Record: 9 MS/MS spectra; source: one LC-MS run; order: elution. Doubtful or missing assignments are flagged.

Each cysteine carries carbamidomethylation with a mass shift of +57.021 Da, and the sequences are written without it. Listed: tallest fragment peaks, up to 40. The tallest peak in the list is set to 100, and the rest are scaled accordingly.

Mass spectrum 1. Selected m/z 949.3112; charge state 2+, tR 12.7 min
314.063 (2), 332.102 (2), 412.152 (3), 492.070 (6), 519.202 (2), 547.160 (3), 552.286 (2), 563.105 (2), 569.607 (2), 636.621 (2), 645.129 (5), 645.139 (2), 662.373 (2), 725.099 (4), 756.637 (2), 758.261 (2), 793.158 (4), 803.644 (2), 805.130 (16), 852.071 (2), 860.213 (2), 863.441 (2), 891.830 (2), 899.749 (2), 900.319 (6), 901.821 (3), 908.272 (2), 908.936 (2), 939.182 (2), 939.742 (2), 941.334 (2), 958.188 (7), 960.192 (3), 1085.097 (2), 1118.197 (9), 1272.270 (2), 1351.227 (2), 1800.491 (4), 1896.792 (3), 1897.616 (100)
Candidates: no reliable match

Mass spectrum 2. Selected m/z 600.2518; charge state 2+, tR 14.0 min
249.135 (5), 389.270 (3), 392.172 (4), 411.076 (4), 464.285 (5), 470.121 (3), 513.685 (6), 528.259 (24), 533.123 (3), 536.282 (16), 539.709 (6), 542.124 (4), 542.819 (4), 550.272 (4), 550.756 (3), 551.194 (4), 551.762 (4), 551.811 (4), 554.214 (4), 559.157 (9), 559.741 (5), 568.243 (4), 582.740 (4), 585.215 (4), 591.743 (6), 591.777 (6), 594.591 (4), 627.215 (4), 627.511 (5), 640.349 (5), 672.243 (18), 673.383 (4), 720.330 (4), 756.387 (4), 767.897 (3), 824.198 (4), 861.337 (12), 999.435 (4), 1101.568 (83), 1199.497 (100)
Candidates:
  SNY(ph)NLPM(ox)HK - 80%
  S(ph)NYNLPM(ox)HK - 5%
The doubt is over which residue is modified.
From protein: Large ribosomal subunit protein uL4 (RPL4, P36578) | Location: 275-283
Assigned peaks (top candidate):
y4: 528.259
b4: 559.157
b5: 672.243
b4-17: 542.124
parent-17(2+): 591.743
parent: 1199.497

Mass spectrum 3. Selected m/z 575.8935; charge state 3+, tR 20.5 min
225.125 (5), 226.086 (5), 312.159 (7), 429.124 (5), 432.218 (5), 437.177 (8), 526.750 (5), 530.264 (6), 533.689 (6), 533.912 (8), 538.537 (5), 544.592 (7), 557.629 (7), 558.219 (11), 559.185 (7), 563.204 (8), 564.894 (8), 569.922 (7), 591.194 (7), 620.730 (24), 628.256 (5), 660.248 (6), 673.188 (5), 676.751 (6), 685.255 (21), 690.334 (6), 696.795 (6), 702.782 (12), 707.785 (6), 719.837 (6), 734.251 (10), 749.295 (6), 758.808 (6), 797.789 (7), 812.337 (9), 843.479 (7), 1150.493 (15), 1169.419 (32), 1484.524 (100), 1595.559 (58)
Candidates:
  LQDEANY(ph)HLY(ph)GSR - 90%
Mods: phosphorylation on Y7 and phosphorylation on Y10 | From protein: Receptor-interacting serine/threonine-protein kinase 1 (RIPK1, Q13546) | Location: 378-390 | Order taken from the database: L1-Q2, N6-Y7, H8-R13
Assigned peaks:
y6: 812.337
y8: 1169.419
y9(2+): 620.730
y10(2+): 685.255
y11: 1484.524
y11-17(2+): 734.251
y12-17: 1595.559
y12-18(2+): 797.789
b2-17: 225.125

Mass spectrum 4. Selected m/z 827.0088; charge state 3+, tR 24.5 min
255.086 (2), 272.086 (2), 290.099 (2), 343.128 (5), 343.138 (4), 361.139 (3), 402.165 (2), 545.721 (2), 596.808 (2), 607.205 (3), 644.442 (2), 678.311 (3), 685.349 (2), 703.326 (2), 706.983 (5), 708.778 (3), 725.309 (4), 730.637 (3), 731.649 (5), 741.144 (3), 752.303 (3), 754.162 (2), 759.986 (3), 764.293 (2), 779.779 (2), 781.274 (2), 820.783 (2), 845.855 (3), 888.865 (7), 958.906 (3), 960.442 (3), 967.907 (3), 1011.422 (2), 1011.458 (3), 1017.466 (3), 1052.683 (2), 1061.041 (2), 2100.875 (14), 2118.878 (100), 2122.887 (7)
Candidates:
  DSSAPSSASSSVTDLY(ph)CTPHSSR - 75%
  DSSAPSSASSSVTDLYCT(ph)PHSSR - 5%
  another sequence or form - 20%
The doubt is over which residue is modified.
Assigned peaks (top candidate):
y11(2+): 708.778
y15(2+): 888.865
y17(2+): 967.907
y18(2+): 1011.422
y19: 2118.878
b3: 290.099
b4: 361.139
y17-18(2+): 958.906
y19-18: 2100.875
b3-18: 272.086
b4-18: 343.128

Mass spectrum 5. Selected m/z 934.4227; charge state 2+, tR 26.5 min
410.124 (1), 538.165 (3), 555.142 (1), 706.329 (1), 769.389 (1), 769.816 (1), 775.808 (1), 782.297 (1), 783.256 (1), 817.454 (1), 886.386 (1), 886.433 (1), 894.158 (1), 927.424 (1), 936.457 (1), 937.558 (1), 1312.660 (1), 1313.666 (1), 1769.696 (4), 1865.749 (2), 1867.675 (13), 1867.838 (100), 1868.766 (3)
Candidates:
  SY(ph)GPAPGAGHVQDYGALK - 35%
  S(ph)YGPAPGAGHVQDYGALK - 25%
  another sequence or form - 40%
The doubt is over which residue is modified.
Assigned peaks (top candidate):
y13: 1312.660
y16(2+): 769.389
b5-18: 538.165
parent: 1867.838
y13 isotope: 1313.666

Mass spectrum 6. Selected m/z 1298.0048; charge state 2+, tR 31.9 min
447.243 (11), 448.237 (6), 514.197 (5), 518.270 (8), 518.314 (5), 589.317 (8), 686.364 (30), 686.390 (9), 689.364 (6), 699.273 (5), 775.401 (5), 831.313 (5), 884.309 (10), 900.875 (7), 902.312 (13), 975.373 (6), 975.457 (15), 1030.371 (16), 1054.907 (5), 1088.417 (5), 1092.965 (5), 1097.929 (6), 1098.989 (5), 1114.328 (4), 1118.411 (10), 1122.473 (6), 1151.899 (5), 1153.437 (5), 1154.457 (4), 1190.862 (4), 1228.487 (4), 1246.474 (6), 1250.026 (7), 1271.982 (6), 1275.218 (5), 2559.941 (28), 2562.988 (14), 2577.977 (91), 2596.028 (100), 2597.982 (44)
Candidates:
  QCLEDSDAGASNEY(ph)DSSPAAWNK - 50%
  QCLEDSDAGAS(ph)NEYDSSPAAWNK - 25%
  QCLEDSDAGASNEYDSS(ph)PAAWNK - 10%
  another sequence or form - 15%
The doubt is over which residue is modified.
From protein: ATP-dependent DNA helicase Q1 (RECQL, P46063) | Location: 48-70
Assigned peaks (top candidate):
y3: 447.243
y4: 518.270
y5: 589.317
y6: 686.364
y9: 975.457
y18(2+): 975.373
y20-18(2+): 1088.417
b4-17: 514.197
b8-17: 902.312
b10-17: 1030.371

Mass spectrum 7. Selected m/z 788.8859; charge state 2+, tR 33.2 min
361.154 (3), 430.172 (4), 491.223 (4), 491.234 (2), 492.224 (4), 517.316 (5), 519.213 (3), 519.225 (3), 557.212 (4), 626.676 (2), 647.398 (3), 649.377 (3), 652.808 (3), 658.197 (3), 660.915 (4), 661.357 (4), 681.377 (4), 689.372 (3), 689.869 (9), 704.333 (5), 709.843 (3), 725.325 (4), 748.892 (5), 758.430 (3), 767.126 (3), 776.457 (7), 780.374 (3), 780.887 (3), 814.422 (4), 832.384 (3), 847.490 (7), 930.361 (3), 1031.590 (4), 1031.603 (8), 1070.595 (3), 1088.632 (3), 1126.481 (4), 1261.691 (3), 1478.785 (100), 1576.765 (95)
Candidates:
  TNGIT(ph)YASVALATSK - 55%
  another sequence or form - 45%
Assigned peaks:
y8: 776.457
y9: 847.490
y8-18: 758.430
y14-98(2+): 689.372
parent-17(2+): 780.374
parent: 1576.765

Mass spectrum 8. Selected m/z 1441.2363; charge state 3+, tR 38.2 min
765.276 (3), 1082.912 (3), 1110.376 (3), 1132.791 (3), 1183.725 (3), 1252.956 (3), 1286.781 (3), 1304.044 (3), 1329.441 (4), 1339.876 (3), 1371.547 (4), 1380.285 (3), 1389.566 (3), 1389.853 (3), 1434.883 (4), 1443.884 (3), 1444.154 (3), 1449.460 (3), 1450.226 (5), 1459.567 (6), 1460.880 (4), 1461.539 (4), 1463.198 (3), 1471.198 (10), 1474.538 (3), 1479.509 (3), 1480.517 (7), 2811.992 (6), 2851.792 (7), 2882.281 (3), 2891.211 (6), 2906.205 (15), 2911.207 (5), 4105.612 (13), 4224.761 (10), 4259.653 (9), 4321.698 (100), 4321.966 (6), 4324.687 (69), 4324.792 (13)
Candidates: no confident match

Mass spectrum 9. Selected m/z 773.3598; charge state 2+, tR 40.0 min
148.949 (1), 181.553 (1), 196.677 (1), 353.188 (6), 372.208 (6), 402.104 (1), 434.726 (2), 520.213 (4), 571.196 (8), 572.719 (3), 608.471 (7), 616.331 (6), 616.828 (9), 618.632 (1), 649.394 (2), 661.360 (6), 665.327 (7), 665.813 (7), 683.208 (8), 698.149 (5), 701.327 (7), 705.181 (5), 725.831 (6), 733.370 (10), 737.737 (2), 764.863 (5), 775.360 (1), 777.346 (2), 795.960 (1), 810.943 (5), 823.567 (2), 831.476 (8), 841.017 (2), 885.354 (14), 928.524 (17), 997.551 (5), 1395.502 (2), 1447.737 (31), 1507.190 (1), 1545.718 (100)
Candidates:
  SEPHS(ph)PGIPEIFR - 90%
Mods: phosphorylation on S5 | From protein: Zinc finger protein 280C (ZNF280C, Q8ND82) | Location: 76-88 | Order taken from the database: S1-E2, P3-S5, G7-I8, P9-R13
Assigned peaks:
y5: 661.360
y7: 831.476
y8: 928.524
y11(2+): 665.327
b8: 885.354
y9-98: 997.551
y11-98(2+): 616.331
b5-98: 520.213
parent: 1545.718
y11-98(2+) isotope: 616.828

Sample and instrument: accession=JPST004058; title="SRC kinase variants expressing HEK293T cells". Origin (species): Homo sapiens. Recorded for this sample: strain: HEK293T; material: cell lysate; extract: TiO2 phosphopeptide enrichment. Peptides were produced with trypsin as the protease.